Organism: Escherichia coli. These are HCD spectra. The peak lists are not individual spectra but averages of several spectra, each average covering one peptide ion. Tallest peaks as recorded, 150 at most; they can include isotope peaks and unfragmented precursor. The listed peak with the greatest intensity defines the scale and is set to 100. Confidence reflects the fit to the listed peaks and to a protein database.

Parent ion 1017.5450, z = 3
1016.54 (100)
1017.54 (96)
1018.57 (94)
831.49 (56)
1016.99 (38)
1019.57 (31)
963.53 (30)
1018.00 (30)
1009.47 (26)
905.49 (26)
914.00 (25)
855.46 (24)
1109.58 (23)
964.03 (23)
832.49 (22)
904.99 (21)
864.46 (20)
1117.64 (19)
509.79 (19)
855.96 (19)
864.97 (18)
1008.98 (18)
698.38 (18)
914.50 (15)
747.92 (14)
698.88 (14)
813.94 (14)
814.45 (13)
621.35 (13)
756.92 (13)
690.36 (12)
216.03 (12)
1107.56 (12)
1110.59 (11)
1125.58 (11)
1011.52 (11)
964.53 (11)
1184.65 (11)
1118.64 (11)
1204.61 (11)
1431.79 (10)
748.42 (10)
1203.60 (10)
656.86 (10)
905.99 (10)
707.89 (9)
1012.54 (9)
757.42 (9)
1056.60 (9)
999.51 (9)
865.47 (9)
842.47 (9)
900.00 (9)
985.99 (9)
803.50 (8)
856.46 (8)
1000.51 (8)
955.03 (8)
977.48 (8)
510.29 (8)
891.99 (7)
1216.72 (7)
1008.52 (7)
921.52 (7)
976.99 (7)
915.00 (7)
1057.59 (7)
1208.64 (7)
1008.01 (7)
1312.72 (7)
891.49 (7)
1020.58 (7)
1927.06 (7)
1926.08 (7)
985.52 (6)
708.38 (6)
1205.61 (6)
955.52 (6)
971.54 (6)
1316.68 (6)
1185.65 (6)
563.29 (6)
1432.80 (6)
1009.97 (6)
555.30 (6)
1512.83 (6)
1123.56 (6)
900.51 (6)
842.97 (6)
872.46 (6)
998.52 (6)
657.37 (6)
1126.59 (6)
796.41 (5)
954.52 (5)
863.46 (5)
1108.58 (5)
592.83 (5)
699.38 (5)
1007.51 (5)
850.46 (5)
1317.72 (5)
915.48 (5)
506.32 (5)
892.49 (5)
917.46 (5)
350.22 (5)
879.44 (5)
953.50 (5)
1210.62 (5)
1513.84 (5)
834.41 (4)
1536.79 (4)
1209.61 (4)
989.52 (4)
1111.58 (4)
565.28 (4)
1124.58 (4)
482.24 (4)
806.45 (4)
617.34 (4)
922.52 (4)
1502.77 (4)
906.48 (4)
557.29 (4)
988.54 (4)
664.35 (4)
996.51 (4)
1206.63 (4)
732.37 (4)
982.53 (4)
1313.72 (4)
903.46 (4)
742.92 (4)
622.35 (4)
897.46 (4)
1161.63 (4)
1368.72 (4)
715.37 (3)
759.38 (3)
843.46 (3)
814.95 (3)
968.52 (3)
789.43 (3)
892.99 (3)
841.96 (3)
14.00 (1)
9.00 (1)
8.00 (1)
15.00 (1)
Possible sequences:
1) LVHRDPLPGAQQTVNTVVPPSLS[Oxidation]AHC[Carbamidomethyl]LK	firm
Backbone bonds with an ion: 13 of 27 | Protein match: Magnesium-transporting ATPase, P-type 1 (mgtA, P0ABB8)
Ions assigned:
350.22 → b3
482.24 → int. PGAQQ
506.32 → b4
557.29 → y4
563.29 → y10^2+
592.83 → b11^2+
621.35 → b5
622.35 → b5 isotope
656.86 → b12^2+
657.37 → b12^2+ isotope
698.38 → b13-H2O^2+
698.88 → b13-H2O^2+ isotope
699.38 → b13-H2O^2+ 2nd isotope
747.92 → b14-H2O^2+
748.42 → b14-H2O^2+ isotope
756.92 → b14^2+
757.42 → b14^2+ isotope
803.50 → a7
813.94 → b15^2+
814.45 → b15^2+ isotope
814.95 → b15^2+ 2nd isotope
831.49 → b7
832.49 → b7 isotope
855.46 → b16-H2O^2+
855.96 → b16-H2O^2+ isotope
856.46 → b16-H2O^2+ 2nd isotope
864.46 → b16^2+
864.97 → b16^2+ isotope
865.47 → b16^2+ 2nd isotope
904.99 → b17-H2O^2+
905.49 → b17-H2O^2+ isotope
905.99 → b17-H2O^2+ 2nd isotope
906.48 → b17-H2O^2+ 3rd isotope
914.00 → b17^2+
914.50 → b17^2+ isotope
915.00 → b17^2+ 2nd isotope
954.52 → b18-H2O^2+
955.03 → b18-NH3^2+
955.52 → b18-NH3^2+ isotope
963.53 → b18^2+
964.03 → b18^2+ isotope
964.53 → b18^2+ 2nd isotope
968.52 → b9-NH3
989.52 → y18-NH3^2+
1011.52 → precursor-H2O^3+
1017.54 → precursor^3+
1056.60 → b10
1057.59 → b10 isotope
1107.56 → y10-H2O
1108.58 → y10-H2O isotope
1125.58 → y10
1126.59 → y10 isotope
1184.65 → b11
1185.65 → b11 isotope
1206.63 → y11-H2O
1312.72 → b12
1313.72 → b12 isotope
1512.83 → b14
1513.84 → b14 isotope
1926.08 → b18
1927.06 → b18 isotope